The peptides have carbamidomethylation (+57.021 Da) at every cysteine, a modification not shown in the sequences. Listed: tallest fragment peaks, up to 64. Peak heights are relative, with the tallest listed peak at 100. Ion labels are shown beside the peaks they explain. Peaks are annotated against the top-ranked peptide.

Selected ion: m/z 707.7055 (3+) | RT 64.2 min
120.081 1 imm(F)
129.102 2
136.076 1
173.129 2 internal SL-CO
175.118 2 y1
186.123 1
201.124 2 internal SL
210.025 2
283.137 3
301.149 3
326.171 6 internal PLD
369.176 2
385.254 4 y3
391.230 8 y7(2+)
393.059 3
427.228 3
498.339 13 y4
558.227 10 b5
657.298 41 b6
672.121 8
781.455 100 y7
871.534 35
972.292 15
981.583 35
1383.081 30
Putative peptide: FHDSAVPLDSASLPADLPLR - 0.90
Molecular formula: C95H149N25O30
Monoisotopic mass: 2120.0902 Da
Intensity explained: 57%
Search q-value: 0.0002
Protein match: methionine--tRNA ligase (CHLRE_12g487100v5, A0A2K3D2C1)
Position in protein: 456-475
Taxon: Chlamydomonas reinhardtii
Observed mass: 2120.095 Da

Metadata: The origin of the sample is Chlamydomonas reinhardtii. The sample: material: cells, membrane-enriched pellet; treatment: UV-B; time: 16 h; medium: High Salt Medium. The proteins were cleaved with trypsin. Spectrometer: Q Exactive HF.